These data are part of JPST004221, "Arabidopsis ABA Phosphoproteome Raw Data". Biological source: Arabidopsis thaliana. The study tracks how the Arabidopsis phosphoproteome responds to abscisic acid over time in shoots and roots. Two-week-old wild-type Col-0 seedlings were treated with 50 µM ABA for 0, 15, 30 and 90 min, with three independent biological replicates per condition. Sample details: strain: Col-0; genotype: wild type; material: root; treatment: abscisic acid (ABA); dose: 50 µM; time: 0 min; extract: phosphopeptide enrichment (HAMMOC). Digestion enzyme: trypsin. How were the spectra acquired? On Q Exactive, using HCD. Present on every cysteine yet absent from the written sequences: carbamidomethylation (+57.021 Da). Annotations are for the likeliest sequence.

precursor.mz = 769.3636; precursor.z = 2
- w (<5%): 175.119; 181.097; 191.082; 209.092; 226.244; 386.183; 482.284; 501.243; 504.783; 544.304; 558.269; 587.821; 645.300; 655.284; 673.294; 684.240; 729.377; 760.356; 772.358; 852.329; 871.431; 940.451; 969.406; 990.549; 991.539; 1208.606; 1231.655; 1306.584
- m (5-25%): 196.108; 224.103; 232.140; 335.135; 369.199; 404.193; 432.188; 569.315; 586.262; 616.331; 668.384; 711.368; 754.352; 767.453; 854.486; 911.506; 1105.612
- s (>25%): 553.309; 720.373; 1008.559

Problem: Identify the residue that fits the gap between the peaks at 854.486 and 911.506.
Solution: The residue mass of glycine (G) is 57.021, which matches the gap of 57.020.

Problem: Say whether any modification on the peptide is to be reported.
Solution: Yes, record cyclisation to pyroglutamate on the N-terminus and phosphorylation on S4.

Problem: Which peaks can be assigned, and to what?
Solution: precursor-H3PO4++ = 720.373; y11++ = 553.309; y10+ = 1008.559; y5+ = 569.315; b4-H3PO4+ = 335.135; y3+ = 369.199; y2+ = 232.140; y6+ = 668.384; y9+ = 911.506; y13-H3PO4++ = 616.331; y7+ = 767.453; y8+ = 854.486; b5-H3PO4+ = 432.188; y11+ = 1105.612; b7-H3PO4+ = 586.262; precursor-H2O++ = 760.356; b2+ = 209.092; y4+ = 482.284; y10++ = 504.783; b10-H3PO4+ = 871.431; b8-H3PO4+ = 673.294; y11-H2O++ = 544.304; y13-H3PO4+ = 1231.655; y1+ = 175.119; b13-H3PO4+ = 1208.606; y10-H2O+ = 990.549; b13+ = 1306.584; b2-H2O+ = 191.082; b9-H2O+ = 852.329; y12-H3PO4++ = 587.821; y10-NH3+ = 991.539; b7+ = 684.240; b9-H3PO4+ = 772.358; b10+ = 969.406; a2+ = 181.097

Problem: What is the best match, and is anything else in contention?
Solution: (pyro)-QPGS(ph)PPGSVVSLHGR - 99%

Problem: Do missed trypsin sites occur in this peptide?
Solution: No missed sites.

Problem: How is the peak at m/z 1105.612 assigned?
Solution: Peak at m/z 1105.612, assigned y11+: the last 11 residues (PPGSVVSLHGR), charge 1+.

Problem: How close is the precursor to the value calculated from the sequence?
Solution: The calculated m/z is 769.3616, so the error is +2.6 ppm.

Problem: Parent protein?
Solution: AT-hook motif nuclear-localized protein 26 (AHL26, Q9SZ70), residues 189 to 203 (shared; other genes: 1).